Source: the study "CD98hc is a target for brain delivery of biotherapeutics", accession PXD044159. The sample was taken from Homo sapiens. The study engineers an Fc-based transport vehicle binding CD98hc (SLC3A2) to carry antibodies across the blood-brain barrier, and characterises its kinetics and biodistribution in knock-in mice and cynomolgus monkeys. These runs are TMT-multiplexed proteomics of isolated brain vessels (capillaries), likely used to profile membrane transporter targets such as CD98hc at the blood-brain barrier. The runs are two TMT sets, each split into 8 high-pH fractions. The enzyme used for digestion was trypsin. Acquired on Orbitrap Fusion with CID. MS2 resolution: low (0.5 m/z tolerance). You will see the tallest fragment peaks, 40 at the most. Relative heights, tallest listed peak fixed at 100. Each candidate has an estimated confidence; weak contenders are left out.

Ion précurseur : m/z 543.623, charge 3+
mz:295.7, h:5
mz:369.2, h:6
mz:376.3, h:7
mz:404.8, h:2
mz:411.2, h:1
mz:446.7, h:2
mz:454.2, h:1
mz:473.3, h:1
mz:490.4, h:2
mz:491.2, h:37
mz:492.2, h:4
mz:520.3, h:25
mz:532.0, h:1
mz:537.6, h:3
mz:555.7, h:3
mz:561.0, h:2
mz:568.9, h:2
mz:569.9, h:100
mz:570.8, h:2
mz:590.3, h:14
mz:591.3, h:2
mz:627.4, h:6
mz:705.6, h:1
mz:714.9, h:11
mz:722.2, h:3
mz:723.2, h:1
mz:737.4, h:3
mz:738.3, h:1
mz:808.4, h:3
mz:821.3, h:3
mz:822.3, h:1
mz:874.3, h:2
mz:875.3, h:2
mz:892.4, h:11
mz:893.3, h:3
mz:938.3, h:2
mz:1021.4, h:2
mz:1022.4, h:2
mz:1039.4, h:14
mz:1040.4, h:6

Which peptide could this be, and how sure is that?
1. TVMENFVAFVDK(tmt) | almost certain

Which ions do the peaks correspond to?
295.7 (y3²⁺), 369.2 (y4²⁺), 376.3 (y1), 404.8 (y5²⁺), 446.7 (b8²⁺), 491.2 (y2), 492.2 (y2 13C), 520.3 (b9²⁺), 537.6 (precursor-H2O³⁺), 569.9 (b10²⁺), 590.3 (y3), 591.3 (y3 13C), 627.4 (b11²⁺), 714.9 (y10²⁺), 722.2 (b6), 723.2 (b6 13C), 737.4 (y4), 738.3 (y4 13C), 808.4 (y5), 821.3 (b7), 822.3 (b7 13C), 874.3 (b8-H2O), 892.4 (b8), 893.3 (b8 13C), 1039.4 (b9), 1040.4 (b9 13C)

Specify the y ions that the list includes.
y1, y2, y3, y4, y5 and y10.

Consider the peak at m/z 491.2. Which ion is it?
At m/z 491.2 the ion is y2, which denotes the last 2 residues (DK), charge 1+.